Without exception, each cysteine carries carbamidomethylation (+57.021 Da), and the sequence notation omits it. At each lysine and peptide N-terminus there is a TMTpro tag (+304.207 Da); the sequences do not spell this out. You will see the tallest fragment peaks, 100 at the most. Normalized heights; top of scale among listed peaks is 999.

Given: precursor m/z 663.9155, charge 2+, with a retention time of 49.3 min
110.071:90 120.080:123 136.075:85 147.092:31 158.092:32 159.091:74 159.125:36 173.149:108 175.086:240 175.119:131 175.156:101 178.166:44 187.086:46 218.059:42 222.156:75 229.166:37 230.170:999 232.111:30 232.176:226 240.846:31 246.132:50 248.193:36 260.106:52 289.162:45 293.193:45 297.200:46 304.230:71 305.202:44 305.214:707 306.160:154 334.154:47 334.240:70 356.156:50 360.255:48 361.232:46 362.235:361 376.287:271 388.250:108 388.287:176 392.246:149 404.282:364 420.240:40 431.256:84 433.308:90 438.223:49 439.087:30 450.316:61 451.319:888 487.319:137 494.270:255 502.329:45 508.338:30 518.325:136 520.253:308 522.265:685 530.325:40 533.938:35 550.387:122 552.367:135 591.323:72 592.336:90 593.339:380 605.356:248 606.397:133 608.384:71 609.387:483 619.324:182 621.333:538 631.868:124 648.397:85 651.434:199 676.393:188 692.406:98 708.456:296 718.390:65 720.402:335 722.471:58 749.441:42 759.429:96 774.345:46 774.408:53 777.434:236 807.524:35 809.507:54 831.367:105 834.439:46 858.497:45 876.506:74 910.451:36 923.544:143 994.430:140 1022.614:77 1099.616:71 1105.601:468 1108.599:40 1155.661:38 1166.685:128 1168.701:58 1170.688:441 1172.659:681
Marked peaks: 451.319 -> y(1) +K, 550.387 -> y(2) +V, 651.434 -> y(3) +T, 722.471 -> y(4) +A, 809.507 -> y(5) +S, 923.544 -> y(6) +N, 404.282 -> b(1) +V, 518.325 -> b(2) +N, 605.356 -> b(3) +S, 676.393 -> b(4) +A, 777.434 -> b(5) +T, 876.506 -> b(6) +V, 433.308 -> y(1)-H2O, 759.429 -> b(5)-H2O, 858.497 -> b(6)-H2O, 376.287 -> a(1), 648.397 -> a(4), 749.441 -> a(5), 305.214 -> whole tag
Ranking: {"VNSATVK": 0.99}
Precursor error: +0.0 ppm
Intensity explained: 26%
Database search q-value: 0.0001
Protein match: Alpha-mannosidase 2 (Man2a1, P27046)
Protein positions: 668-674
Protein's organism: Mus musculus
Another precursor seems to contribute: GCVVGTK, charge 2, m/z 664.90; its peaks: 522.265 -> b(2), 552.367 -> y(2), 609.387 -> y(3), 621.333 -> b(3), 708.456 -> y(4), 720.402 -> b(4), 807.524 -> y(5)

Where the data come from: This sample is of Mus musculus origin. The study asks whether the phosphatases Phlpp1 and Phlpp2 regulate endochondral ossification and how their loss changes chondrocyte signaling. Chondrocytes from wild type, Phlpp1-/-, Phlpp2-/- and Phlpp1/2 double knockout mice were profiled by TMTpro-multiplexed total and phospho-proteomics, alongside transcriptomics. Conditions of this sample: material: chondrocytes; extract: total protein (unenriched); fraction: 11. Proteins were subjected to digestion with trypsin. Data acquired on Orbitrap Fusion Lumos.